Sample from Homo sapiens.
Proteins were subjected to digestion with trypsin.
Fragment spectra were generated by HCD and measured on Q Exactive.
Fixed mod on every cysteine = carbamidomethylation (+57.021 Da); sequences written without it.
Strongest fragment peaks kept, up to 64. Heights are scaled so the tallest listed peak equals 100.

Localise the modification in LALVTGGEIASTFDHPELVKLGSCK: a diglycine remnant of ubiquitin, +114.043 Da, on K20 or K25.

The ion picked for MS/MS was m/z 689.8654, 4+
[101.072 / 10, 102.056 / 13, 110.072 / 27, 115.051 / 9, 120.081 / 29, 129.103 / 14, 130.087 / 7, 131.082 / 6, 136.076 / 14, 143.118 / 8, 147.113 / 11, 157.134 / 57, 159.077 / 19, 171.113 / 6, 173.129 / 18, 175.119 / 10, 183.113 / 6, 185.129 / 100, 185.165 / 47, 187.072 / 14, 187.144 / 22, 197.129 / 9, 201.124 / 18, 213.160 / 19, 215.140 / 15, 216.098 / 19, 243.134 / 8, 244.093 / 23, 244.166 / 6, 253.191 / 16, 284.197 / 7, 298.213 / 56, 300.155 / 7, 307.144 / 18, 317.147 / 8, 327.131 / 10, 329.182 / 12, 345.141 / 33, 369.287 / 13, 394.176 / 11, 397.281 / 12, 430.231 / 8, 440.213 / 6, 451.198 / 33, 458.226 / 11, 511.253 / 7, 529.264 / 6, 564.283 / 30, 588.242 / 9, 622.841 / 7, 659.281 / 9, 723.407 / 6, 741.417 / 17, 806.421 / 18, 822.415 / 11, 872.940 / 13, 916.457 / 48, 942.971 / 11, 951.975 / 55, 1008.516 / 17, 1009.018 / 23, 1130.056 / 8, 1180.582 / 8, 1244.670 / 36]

K20 fits y2 at 307.144, y4 at 451.198 and y5 at 564.283; the alternative, K25, fails to. K20 bears the modification, and the peptide is LALVTGGEIASTFDHPELVK(gg)LGSCK.

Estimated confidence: almost certain, 99%
Marked peaks: Imm-E (102.056) | Imm-H (110.072) | internal GG (115.051) | Imm-F (120.081) | y1-H2O (129.103) | y1-NH3 (130.087) | internal TG-CO (131.082) | internal LG-CO (143.118) | y1 (147.113) | a2 (157.134) | internal TG (159.077) | internal LG (171.113) | internal VT-CO (173.129) | internal VT-H2O (183.113) | b2 (185.129) | internal LV-CO (185.165) | internal GE (187.072) | internal VT (201.124) | internal LV (213.160) | internal EI-CO (215.140) | internal TGG (216.098) | internal EI (243.134) | internal GGE (244.093) | internal ALV (284.197) | b3 (298.213) | internal GEI (300.155) | y2 (307.144) | internal TGGE (345.141) | a4 (369.287) | y3 (394.176) | b4 (397.281) | y4 (451.198) | y5 (564.283) | y10²⁺ (622.841) | b8-H2O (723.407) | b8 (741.417) | y6 (806.421) | y13²⁺ (822.415) | y14²⁺ (872.940) | y15²⁺ (916.457) | y16-H2O²⁺ (942.971) | y16²⁺ (951.975) | y17²⁺ (1008.516) | y17²⁺+i (1009.018) | y20²⁺ (1130.056) | y21²⁺ (1180.582) | y10 (1244.670)